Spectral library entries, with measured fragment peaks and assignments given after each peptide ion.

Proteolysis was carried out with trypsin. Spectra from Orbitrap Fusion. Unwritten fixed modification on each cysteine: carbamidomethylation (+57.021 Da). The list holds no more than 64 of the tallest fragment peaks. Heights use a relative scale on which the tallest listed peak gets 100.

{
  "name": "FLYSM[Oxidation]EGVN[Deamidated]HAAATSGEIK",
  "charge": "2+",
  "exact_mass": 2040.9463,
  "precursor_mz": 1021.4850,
  "masses": [175.1196, 187.0702, 233.1201, 233.1642, 251.1018, 260.1961, 261.1579, 302.0966, 533.2905, 634.3428, 705.3745, 746.8826, 776.4110, 777.8674, 847.4476, 859.4025, 891.8994, 984.4949, 989.4805, 1099.5188, 1100.5382, 1255.6154, 1382.5950, 1384.6649],
  "heights": [25, 22, 16, 95, 16, 39, 99, 39, 34, 35, 34, 30, 66, 30, 37, 63, 36, 27, 91, 70, 36, 100, 30, 66],
  "label": ["", "internal EG", "", "a2", "internal YS", "y2", "b2", "", "y5", "y6", "y7", "", "y8", "", "y9", "", "", "y10", "precursor-CH4SO++", "y11", "", "y13", "", "y14"]
}
ID confidence: highly likely, 90%

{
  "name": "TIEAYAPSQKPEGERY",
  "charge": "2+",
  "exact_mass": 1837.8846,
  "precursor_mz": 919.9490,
  "masses": [187.1398, 201.0824, 215.1342, 215.1569, 235.1025, 243.1322, 295.1342, 313.1445, 314.1647, 318.1440, 326.1704, 336.1542, 338.1823, 344.1810, 346.1385, 364.1495, 387.2180, 389.1816, 397.2072, 410.2028, 415.2181, 417.1751, 435.1866, 441.2433, 447.1870, 465.1959, 468.2429, 486.2532, 512.2831, 518.2239, 524.2455, 533.2615, 536.2367, 547.2645, 550.2868, 560.2712, 578.2828, 587.2800, 595.7923, 604.2996, 631.3094, 649.3222, 712.8428, 733.3156, 748.3605, 750.3400, 786.9955, 803.8786, 812.8830, 878.4328, 911.4404, 1006.4915, 1027.5172, 1093.5265, 1115.5803, 1172.5604, 1173.5549, 1190.5784, 1244.6060, 1261.6152, 1424.6777, 1495.7155, 1624.7665, 1626.7340],
  "heights": [35, 5, 23, 2, 5, 3, 4, 4, 3, 3, 3, 3, 4, 22, 3, 6, 2, 2, 6, 2, 23, 2, 3, 11, 4, 2, 3, 2, 3, 7, 10, 3, 2, 2, 5, 7, 5, 3, 19, 2, 18, 3, 3, 2, 8, 37, 3, 2, 9, 10, 3, 3, 4, 6, 2, 3, 7, 100, 3, 35, 21, 10, 10, 2],
  "label": ["", "", "", "", "", "internal IE", "", "", "", "", "b3-H2O", "", "y2", "b3", "internal EAY-H2O", "internal EAY", "", "", "b4-H2O", "", "b4", "", "internal EAYA", "internal PSQK", "", "", "", "", "", "", "y4", "", "", "y9++", "a5", "b5-H2O", "b5", "y10-NH3++", "y10++", "", "y11++", "b6", "y12++", "y6-NH3", "y13++", "y6", "", "y14-H2O++", "y14++", "y7", "precursor-NH3++", "y8", "", "y9", "", "y10-H2O", "y10-NH3", "y10", "", "y11", "y12", "y13", "y14", ""]
}
ID confidence: almost certain, 99%